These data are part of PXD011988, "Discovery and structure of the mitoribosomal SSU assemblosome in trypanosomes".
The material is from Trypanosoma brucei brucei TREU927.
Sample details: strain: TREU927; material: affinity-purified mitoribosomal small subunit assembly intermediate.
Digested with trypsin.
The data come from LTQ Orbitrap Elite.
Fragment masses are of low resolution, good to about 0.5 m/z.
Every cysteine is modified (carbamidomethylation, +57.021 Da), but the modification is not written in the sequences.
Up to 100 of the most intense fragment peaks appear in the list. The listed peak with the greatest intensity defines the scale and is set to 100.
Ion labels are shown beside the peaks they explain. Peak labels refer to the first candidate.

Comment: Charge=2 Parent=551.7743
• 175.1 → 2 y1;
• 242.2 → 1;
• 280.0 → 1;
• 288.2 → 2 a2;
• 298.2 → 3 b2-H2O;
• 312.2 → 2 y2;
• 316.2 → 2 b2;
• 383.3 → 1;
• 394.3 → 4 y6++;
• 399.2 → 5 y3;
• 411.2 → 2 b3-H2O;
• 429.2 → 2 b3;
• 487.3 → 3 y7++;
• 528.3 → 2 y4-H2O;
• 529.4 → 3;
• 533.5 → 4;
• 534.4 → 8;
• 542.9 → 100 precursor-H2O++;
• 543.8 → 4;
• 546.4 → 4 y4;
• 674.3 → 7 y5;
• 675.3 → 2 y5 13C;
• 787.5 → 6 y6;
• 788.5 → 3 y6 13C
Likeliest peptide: EWLQFSHR
Assignment confidence: very high, 99%
Modifications: none | Calculated mass: 1101.5356 Da | Error: -1.4 ppm | Share of listed intensity explained: 88% | Bonds covered: 7 of 7 | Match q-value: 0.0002 | Protein match: Uncharacterized protein (Tb05.1P6.750, Q57ZP8) | Protein positions: 57-64 | Protein's organism: Trypanosoma brucei | Measured neutral mass: 1101.534 Da | Stretches of unproven order: none